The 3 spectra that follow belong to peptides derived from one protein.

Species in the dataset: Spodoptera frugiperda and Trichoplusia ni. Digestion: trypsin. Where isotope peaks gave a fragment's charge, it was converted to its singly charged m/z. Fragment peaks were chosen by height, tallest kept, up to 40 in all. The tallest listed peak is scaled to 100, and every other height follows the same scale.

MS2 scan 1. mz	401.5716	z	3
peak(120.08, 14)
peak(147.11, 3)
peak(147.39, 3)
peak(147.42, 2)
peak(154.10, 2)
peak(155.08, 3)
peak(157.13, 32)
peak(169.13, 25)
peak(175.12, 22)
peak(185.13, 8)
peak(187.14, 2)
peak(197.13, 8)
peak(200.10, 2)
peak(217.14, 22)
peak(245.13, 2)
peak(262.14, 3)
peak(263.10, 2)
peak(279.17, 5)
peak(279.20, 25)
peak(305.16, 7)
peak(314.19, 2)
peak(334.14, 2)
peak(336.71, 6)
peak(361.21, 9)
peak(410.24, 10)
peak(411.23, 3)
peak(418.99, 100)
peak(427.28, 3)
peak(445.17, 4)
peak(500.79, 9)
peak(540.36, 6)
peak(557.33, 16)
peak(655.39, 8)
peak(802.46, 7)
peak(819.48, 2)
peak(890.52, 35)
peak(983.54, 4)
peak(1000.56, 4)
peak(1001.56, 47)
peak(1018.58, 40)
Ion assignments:
175.12: y1 +R
279.20: y4++ +LLR
336.71: y5++ +D
819.48: y6 +F
410.24: y6++
890.52: y7 +A
1018.58: y8 +Q
185.13: b2 +AL
314.19: y2-NH3
427.28: y3-NH3
540.36: y4-NH3
655.39: y5-NH3
802.46: y6-NH3
1000.56: y8-H2O
1001.56: y8-NH3
500.79: y8-H2O++
557.33: y9-H2O++
157.13: a2
200.10: internal QA
263.10: internal FD
334.14: internal AFD
120.08: F immonium
Best hit: ALQAFDLLRR
Certainty: 99%

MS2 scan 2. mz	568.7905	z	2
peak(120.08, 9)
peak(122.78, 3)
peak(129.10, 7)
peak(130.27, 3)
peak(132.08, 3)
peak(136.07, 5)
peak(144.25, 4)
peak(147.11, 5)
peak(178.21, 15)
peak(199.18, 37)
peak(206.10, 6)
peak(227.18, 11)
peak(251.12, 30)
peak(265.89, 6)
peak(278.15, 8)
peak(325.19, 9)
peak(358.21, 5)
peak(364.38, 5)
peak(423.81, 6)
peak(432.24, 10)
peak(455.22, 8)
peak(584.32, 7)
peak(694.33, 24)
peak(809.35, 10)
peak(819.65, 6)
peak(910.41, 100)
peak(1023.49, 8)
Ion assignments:
432.24: y3 +WAR
694.33: y5 +FD
809.35: y6 +D
910.41: y7 +T
1023.49: y8 +L
227.18: b2 +LL
199.18: a2
120.08: F immonium
Best hit: LLTDFDWAR
Certainty: 99%

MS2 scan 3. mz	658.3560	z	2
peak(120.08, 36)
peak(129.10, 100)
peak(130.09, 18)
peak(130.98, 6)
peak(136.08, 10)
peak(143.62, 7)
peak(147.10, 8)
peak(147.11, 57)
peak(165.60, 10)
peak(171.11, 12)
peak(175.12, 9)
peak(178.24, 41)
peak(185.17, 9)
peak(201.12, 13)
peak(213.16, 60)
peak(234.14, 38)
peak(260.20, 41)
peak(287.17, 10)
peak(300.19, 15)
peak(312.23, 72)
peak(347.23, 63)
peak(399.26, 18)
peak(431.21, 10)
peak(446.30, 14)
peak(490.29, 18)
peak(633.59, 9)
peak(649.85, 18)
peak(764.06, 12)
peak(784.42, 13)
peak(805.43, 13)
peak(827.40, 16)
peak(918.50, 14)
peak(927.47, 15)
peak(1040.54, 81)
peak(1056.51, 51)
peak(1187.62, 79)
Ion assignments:
147.11: y1 +K
260.20: y2 +L
490.29: y4 +TE
784.42: y6 +FF
1040.54: y8 +QQ
1187.62: y9 +F
927.47: b7
1056.51: b8 +E
129.10: y1-H2O
130.09: y1-NH3
649.85: p-NH3++
120.08: F immonium
Best hit: KFQQFFTELK
Certainty: 99%

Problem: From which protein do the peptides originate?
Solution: Nucleolar protein 6 (LOC113493779, A0A7E5VH03, Trichoplusia ni).

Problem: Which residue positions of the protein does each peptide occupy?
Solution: KFQQFFTELK (88-97), ALQAFDLLRR (642-651), LLTDFDWAR (888-896).

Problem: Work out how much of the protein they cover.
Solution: Coverage: 29 of 1114 residues, 3%.